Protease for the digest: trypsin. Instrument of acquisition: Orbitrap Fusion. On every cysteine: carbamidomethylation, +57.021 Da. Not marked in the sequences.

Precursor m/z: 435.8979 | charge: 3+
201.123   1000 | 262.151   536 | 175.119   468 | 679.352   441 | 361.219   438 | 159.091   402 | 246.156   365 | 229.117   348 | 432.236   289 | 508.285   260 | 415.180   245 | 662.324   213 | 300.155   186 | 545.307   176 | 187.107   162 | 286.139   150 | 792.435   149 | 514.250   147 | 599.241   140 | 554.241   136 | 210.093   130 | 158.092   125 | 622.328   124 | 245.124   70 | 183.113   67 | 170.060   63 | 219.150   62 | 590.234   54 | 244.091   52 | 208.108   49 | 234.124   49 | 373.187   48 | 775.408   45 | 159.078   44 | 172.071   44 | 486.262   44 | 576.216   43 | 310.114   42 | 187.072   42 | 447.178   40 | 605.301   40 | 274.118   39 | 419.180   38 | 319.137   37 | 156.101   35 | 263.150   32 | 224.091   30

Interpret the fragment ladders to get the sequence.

Precursor m/z 435.8979 at 3+ works out to 1304.672 Da neutral mass.

We read the y series from the C-terminus, starting from water plus a proton (19.018):
y1 175.119: +156.101 = R
y2 262.151: +87.032 = S
y3 361.219: +99.068 = V
y4 508.285: +147.066 = F
y5 622.328: +114.043 = N
y6 679.352: +57.024 = G
y7 792.435: +113.083 = L/I
Last y ion to whole peptide (MH+): 513.24 = a gap of unknown composition

b-ion ladder, read starting at the N-terminus, from a single proton (1.007):
b2 229.117: +228.110 = possibly D + L/I, or E + V, or M + P
b3 300.155: +71.038 = A
b4 415.180: +115.025 = D
b5 514.250: +99.070 = V

What the steps support is [gap 228.110]ADVLGNFVSR; they leave the rest open. Each L may be isoleucine.

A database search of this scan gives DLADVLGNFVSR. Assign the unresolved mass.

228.110 = DL (calculated 228.111)
Total: 1304.672 Da calculated, 1304.672 Da from the precursor.

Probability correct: 99%
Ion assignments: {"158.09": "y1-NH3", "159.08": "internal-AD-CO", "172.07": "internal-GN", "175.12": "y1", "187.07": "internal-AD", "187.11": "internal-VS", "201.12": "a2", "229.12": "b2", "245.12": "y2-NH3", "262.15": "y2", "286.14": "internal-ADV", "300.16": "b3", "319.14": "internal-GNF", "361.22": "y3", "415.18": "b4", "508.29": "y4", "514.25": "b5", "605.30": "y5-NH3", "622.33": "y5", "662.32": "y6-NH3", "679.35": "y6", "775.41": "y7-NH3", "792.44": "y7"}